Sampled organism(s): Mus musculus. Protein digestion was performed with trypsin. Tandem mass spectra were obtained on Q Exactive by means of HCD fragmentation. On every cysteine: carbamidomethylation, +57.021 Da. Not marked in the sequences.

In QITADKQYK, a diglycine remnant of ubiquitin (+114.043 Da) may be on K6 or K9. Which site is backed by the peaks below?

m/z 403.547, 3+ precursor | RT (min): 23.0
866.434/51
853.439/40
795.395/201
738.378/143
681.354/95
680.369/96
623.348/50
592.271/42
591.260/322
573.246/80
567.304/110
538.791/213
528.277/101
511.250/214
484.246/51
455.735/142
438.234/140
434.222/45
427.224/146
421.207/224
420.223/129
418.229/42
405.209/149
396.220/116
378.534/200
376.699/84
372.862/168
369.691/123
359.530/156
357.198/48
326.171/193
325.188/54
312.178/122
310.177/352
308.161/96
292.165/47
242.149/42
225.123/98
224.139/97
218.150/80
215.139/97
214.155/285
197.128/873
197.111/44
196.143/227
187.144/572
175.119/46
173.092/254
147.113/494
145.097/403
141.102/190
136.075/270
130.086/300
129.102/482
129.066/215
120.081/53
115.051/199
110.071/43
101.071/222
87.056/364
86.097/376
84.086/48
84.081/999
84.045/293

Supporting ion data: y1 at 147.113, y2 at 310.177 and y3 at 438.234. Fit: K6, not K9. It is on K6, making the peptide QITADK(+114.04)QYK.

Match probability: 0.99
Identified fragments:
- imm. Q-NH3, 84.05
- imm. K-NH3, 84.08
- imm. L/I, 86.10
- a1, 101.07
- y1-H2O, 129.10
- y1-NH3, 130.09
- imm. Y, 136.08
- y1, 147.11
- a2, 214.16
- b2-H2O, 224.14
- b2-NH3, 225.12
- b2, 242.15
- y2-H2O, 292.17
- y2, 310.18
- b3-H2O, 325.19
- b3-NH3, 326.17
- b4-H2O, 396.22
- y3-H2O, 420.22
- y3-NH3, 421.21
- y3, 438.23
- y7 2+, 484.25
- b5-H2O, 511.25
- y4, 680.37
- y5, 795.40
- y6, 866.43